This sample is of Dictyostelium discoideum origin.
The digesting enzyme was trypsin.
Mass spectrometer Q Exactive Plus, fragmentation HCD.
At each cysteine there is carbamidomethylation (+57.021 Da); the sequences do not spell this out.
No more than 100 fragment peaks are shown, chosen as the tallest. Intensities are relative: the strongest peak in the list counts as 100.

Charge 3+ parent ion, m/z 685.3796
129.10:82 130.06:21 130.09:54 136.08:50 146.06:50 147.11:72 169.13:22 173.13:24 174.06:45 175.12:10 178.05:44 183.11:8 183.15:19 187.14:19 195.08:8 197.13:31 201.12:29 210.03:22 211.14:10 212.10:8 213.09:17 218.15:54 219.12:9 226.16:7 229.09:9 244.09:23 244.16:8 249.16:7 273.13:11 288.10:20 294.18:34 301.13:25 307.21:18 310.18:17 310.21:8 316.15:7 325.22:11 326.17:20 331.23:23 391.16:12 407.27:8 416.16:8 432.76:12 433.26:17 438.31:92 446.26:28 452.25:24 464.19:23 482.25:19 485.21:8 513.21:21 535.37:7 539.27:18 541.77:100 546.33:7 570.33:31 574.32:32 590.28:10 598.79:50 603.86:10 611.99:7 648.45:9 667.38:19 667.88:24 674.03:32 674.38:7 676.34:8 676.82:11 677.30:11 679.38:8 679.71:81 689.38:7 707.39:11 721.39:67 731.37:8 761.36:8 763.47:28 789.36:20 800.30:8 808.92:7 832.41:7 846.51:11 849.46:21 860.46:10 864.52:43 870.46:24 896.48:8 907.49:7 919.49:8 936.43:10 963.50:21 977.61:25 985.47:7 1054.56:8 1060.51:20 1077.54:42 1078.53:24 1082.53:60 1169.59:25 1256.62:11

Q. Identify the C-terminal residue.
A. Residue: lysine (K).

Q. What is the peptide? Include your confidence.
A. KPVIPLDTLNNQFQDIAK - 99%

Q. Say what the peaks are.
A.
129.10	y1-H2O
130.09	y1-NH3
147.11	y1
201.12	y2-NH3
211.14	b4-NH3^2+
218.15	y2
226.16	b2
307.21	b3-H2O
310.21	internal-PVI
325.22	b3
326.17	internal-PLD
331.23	y3
391.16	internal-FQD
407.27	internal-PVIP
432.76	b8^2+
438.31	b4
446.26	y4
482.25	y8^2+
535.37	b5
539.27	y9^2+
546.33	b10^2+
574.32	y5
648.45	b6
667.38	b12^2+
667.88	b12^2+ M+1
679.38	p-H2O^3+
679.71	p-NH3^3+
721.39	y6
763.47	b7
808.92	y14^2+
832.41	y7-NH3
846.51	b8-H2O
849.46	y7
864.52	b8
963.50	y8
977.61	b9
1060.51	y9-NH3
1077.54	y9

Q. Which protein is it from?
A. Mitofilin (DDB_G0270412, Q55BP9), residues 517 to 534.

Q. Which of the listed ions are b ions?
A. b2, b3, b4, b5, b6, b7, b8, b9, b10 and b12.

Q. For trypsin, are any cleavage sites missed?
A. The peptide contains none.